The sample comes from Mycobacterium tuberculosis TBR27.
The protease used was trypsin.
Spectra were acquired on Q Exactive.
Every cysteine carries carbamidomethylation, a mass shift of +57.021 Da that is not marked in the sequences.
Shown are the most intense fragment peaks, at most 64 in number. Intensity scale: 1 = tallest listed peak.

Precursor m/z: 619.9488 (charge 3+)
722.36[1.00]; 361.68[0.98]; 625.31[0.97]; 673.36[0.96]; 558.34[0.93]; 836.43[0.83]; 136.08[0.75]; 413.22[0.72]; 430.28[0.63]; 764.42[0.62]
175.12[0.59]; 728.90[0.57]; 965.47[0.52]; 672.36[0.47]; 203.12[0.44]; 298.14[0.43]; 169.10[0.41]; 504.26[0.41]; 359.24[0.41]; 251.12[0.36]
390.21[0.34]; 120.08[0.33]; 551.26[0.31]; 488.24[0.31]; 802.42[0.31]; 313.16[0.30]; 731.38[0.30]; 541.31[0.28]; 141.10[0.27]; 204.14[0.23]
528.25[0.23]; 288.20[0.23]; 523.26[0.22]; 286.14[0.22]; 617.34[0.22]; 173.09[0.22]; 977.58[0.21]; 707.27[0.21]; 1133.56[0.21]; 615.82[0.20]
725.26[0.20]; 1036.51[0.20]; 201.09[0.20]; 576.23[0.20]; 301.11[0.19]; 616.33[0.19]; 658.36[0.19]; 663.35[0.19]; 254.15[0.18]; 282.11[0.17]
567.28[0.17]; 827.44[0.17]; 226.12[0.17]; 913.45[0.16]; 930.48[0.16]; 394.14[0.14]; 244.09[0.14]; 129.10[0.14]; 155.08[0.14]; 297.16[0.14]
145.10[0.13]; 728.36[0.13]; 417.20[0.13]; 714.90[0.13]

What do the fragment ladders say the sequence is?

The 3+ precursor at m/z 619.9488 corresponds to a neutral mass of 1856.825 Da.

y series | from C-terminus | start H2O + H+ (19.018):
y1 175.12: +156.10 = R
y2 288.20: +113.08 = L/I
y3 359.24: +71.04 = A
y4 430.28: +71.04 = A
y5 558.34: +128.06 = Q
y6 673.36: +115.02 = D
y7 836.43: +163.07 = Y
y8 965.47: +129.04 = E
y9 1036.51: +71.04 = A
y10 1133.56: +97.05 = P
From the last y ion to the whole peptide (MH+): 724.27 = an unassigned stretch

The steps fix <724.27>PAEYDQAALR, where a mass stands for residues that they leave open. Leu and Ile weigh the same, so both are written L.

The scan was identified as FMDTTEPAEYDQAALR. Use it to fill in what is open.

The gap of 724.27 is FMDTTE, calculated 724.274.
The whole peptide comes to 1856.825 Da, against 1856.825 measured.

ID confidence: 99%
Interpreted peaks: [(120.08, "F immonium"), (136.08, "Y immonium"), (175.12, "y1"), (251.12, "a2"), (288.20, "y2"), (298.14, "internal EPA"), (359.24, "y3"), (394.14, "b3"), (430.28, "y4"), (541.31, "y5-NH3"), (558.34, "y5"), (567.28, "y10++"), (576.23, "internal PAEYD"), (673.36, "y6"), (707.27, "b6-H2O"), (836.43, "y7"), (965.47, "y8"), (1036.51, "y9"), (1133.56, "y10")]